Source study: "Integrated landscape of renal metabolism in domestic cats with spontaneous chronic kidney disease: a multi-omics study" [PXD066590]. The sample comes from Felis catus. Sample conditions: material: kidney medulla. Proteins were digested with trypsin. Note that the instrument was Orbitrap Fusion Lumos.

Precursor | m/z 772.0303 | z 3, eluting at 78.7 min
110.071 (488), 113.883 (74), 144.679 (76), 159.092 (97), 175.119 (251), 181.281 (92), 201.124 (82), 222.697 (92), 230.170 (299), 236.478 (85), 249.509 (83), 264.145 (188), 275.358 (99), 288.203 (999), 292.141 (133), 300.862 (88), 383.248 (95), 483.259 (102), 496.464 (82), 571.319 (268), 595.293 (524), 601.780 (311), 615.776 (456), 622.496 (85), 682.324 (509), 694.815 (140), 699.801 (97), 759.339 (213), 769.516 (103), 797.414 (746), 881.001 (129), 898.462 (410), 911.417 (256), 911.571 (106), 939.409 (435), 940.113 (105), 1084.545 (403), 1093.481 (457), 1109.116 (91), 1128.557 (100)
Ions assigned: 175.119 is y1 +R; 288.203 is y2 +L; 571.319 is y5 +APD; 797.414 is y7 +PE; 898.462 is y8 +T; 1084.545 is y9 +W; 595.293 is b3 +[+229.1629]-SYD; 682.324 is b4 +S; 939.409 is b6 +PC[+57.0215]; 1093.481 is b8 +PG; 615.776 is b9^2 +H; 759.339 is b11^2 +WT; 483.259 is y4-NH3; 911.417 is a6; 292.141 is internal-PGH; 110.071 is imm(H); 159.092 is imm(W); 230.170 is whole tag
Candidates:
- [+229.1629]-SYDSPC[+57.0215]PGHWTPEAPDLR (99%)
Mass error: +0.2 ppm
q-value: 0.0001
Taxon: Felis catus
Precursor neutral mass: 2313.069 Da